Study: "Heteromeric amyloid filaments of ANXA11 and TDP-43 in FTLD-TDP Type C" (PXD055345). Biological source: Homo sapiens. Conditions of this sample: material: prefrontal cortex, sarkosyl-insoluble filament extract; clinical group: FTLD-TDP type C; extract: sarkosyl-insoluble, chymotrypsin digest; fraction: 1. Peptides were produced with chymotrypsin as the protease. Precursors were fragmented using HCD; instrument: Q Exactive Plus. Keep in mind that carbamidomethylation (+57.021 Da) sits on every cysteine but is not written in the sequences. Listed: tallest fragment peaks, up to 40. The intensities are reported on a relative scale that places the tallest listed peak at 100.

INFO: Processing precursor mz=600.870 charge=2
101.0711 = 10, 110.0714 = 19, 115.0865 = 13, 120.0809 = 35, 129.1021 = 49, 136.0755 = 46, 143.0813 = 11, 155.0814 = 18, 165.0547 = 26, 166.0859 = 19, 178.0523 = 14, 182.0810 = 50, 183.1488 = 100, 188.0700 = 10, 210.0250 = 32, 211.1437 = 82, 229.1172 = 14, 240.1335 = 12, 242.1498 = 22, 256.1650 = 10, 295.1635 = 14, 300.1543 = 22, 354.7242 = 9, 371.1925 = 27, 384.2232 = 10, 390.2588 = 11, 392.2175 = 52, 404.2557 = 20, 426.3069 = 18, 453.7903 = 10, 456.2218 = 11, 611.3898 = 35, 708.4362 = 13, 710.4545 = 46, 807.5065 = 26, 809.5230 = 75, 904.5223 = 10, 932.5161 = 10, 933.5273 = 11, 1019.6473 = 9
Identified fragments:
y1	182.0810
y2	295.1635
y3	392.2175
b2	143.0813
b3	256.1650
b4	384.2232
b6	611.3898
b7	710.4545
b8	809.5230
b9^2	453.7903
a2	115.0865
int KVVV	426.3069
immonium Q	101.0711
immonium Y	136.0755
Peptide call: AALQKVVVPIY (secure)
Chemical formula: C58H97N13O14; Monoisotopic mass: 1199.7278 Da; Explained intensity: 39%; Backbone bonds with an ion: 8 of 10; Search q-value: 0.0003; Protein's organism: Homo sapiens; Precursor neutral mass: 1199.725 Da; Residues whose order the peaks leave open: K5-V6